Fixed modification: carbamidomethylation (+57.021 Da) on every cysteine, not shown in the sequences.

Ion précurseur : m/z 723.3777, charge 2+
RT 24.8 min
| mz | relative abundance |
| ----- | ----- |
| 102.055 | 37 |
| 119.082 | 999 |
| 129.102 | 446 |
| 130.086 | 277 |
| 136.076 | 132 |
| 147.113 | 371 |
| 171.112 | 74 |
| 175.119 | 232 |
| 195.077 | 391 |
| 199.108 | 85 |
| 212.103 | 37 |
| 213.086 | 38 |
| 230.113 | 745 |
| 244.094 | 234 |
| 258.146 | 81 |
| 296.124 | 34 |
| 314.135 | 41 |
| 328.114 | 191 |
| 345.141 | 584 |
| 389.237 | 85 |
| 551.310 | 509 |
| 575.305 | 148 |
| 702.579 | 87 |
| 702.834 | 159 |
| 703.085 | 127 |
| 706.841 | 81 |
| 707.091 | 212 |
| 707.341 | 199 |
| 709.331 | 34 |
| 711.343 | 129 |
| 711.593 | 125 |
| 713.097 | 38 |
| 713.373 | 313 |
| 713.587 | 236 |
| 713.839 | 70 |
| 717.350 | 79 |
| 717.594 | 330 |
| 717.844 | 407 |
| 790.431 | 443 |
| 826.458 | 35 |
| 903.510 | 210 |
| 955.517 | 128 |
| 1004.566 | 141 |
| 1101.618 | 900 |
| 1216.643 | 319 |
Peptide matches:
  TQDPTLSKADLEK: secure, 99%
Modifications: none
Chemical formula: C61H104N16O24
Monoisotopic mass: 1444.7409 Da
Protein match: Heat shock protein (LMXM_18_1370, E9ARS1)
Location: 746-758
Organism: Leishmania mexicana
Residues the ladder does not order: T1-Q2, S7-K8, A9-D10, L11-E12
Fragment ions: 1101.618 y10, 230.113 b2, 345.141 b3, 551.310 y10++, 129.102 y1-H2O, 790.431 y7, 147.113 y1, 1216.643 y11, 130.086 y1-NH3, 244.094 internal QD, 903.510 y8, 328.114 b3-NH3, 575.305 y5, 1004.566 y9, 389.237 y3, 199.108 internal PT, 258.146 y2-H2O, 171.112 internal PT-CO, 314.135 internal DPT, 213.086 b2-NH3, 102.055 Imm-E, 212.103 b2-H2O, 296.124 internal DPT-H2O

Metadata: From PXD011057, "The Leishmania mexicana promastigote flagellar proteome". Organism(s): Leishmania mexicana MHOM/GT/2001/U1103. Recorded for this sample: run type: fraction series; time: promastigote stage; material: deflagellated cell bodies; extract: detergent-soluble (1% octylglucoside supernatant); fraction: gel slice 3. Protein cleavage by trypsin. Data were collected on Q Exactive.